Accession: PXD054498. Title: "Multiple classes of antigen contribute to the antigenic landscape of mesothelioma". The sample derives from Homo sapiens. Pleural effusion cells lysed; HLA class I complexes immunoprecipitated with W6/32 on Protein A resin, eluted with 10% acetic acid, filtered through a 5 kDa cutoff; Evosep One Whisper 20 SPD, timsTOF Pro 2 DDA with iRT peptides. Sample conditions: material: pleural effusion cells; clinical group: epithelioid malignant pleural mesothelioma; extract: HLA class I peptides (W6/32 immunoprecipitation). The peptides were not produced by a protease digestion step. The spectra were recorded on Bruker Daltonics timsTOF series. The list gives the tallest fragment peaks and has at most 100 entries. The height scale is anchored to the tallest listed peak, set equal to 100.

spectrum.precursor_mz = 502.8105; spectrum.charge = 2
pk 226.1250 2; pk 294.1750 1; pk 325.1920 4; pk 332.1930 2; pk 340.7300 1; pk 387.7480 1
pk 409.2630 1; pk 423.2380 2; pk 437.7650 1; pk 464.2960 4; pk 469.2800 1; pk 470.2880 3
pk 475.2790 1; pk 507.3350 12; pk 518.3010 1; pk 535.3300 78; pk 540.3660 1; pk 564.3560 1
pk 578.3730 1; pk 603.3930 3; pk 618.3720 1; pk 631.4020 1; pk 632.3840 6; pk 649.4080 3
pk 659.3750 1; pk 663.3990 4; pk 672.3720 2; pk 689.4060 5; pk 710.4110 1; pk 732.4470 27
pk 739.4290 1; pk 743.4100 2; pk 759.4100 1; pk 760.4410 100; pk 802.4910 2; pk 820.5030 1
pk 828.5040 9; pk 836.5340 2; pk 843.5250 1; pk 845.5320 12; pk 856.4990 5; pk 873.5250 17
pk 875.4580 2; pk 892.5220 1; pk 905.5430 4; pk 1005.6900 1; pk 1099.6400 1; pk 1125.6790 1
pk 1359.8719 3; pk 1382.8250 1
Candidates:
1. APRPLPQLL, 0.99
Elemental formula: C47H81N13O11 | Calculated monoisotopic mass: 1003.6179 Da | Matched intensity: 82% | Cleavages seen: 6 of 8 | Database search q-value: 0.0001 | Source protein: Rho GTPase-activating protein 9 (ARHGAP9, Q9BRR9) | Residues: 309-317 | Species: Homo sapiens | Precursor neutral mass: 1003.606 Da | Stretches of unproven order: A1-P2, P4-L5
Ions assigned: {"b3": 325.1920, "internal PRPL": 464.2960, "y4": 470.2880, "a5": 507.3350, "b5-NH3": 518.3010, "b5": 535.3300, "b6": 632.3840, "y6-NH3": 663.3990, "internal PRPLPQ": 689.4060, "a7": 732.4470, "b7-NH3": 743.4100, "b7": 760.4410, "y7": 836.5340, "a8": 845.5320, "b8-NH3": 856.4990, "b8": 873.5250}